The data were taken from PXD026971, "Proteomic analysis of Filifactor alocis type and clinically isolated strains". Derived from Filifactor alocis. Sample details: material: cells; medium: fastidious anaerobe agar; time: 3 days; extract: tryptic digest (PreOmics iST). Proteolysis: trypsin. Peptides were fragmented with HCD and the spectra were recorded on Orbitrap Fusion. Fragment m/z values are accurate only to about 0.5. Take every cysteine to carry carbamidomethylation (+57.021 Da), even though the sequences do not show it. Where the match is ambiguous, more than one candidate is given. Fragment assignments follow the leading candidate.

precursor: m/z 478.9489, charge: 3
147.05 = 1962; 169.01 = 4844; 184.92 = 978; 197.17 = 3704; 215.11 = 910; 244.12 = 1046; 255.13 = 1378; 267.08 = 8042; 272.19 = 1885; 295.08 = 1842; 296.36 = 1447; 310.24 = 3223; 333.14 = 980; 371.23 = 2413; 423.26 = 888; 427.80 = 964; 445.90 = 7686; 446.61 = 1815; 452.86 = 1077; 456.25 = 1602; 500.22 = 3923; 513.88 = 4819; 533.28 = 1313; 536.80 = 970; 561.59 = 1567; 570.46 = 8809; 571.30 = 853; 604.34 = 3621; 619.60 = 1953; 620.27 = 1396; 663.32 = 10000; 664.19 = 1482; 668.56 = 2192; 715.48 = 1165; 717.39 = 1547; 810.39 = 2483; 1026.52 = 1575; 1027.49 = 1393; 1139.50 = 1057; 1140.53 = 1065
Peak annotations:
m/z 147.05: y1
m/z 333.14: y3
m/z 533.28: y5
m/z 267.08: y5 2+
m/z 604.34: y6
m/z 717.39: y7
m/z 427.80: y8 2+
m/z 456.25: y9 2+
m/z 1026.52: y10
m/z 513.88: y10 2+
m/z 1139.50: y11
m/z 570.46: y11 2+
m/z 620.27: y12 2+
m/z 668.56: y13 2+
m/z 445.90: y13 3+
m/z 197.17: b2
m/z 169.01: a2
Peptide matches: {"VPVLDGHLATVSVK": 0.99}
Mods: none
Chemical formula: C65H111N17O19
Monoisotopic mass: 1433.8242 Da
Explained intensity: 55%
Cleavages seen: 11 of 13
From protein: Aspartate-semialdehyde dehydrogenase (asd, D6GSA1)
Protein's organism: Filifactor alocis
Residues the ladder does not order: T10-V11, S12-V13